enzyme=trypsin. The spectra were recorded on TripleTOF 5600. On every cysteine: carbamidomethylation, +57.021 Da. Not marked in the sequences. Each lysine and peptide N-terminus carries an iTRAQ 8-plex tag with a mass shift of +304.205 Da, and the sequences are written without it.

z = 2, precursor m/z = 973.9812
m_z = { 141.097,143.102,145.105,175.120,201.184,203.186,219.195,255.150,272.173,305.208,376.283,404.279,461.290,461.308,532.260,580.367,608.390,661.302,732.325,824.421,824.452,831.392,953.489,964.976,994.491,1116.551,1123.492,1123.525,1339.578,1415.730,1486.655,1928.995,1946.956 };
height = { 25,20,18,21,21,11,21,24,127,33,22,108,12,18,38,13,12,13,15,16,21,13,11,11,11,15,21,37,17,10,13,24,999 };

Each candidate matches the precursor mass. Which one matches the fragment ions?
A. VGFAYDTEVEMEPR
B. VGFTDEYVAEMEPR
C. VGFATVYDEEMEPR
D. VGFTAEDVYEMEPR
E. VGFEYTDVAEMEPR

Option B: VGFTDEYVAEMEPR. How many b and y ions does each candidate match? 8 for A, 14 for B, 8 for C, 8 for D and 11 for E.

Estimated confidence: 99%
Peaks accounted for:
y1 175.120
y2-NH3 255.150
y2 272.173
a1 376.283
b1 404.279
b2 461.308
y4 532.260
a3 580.367
y5 661.302
y6 732.325
b5 824.452
y7 831.392
b6 953.489
precursor-H2O^2 964.976
b7 1116.551
y9 1123.525
y11 1339.578
y12 1486.655
precursor 1946.956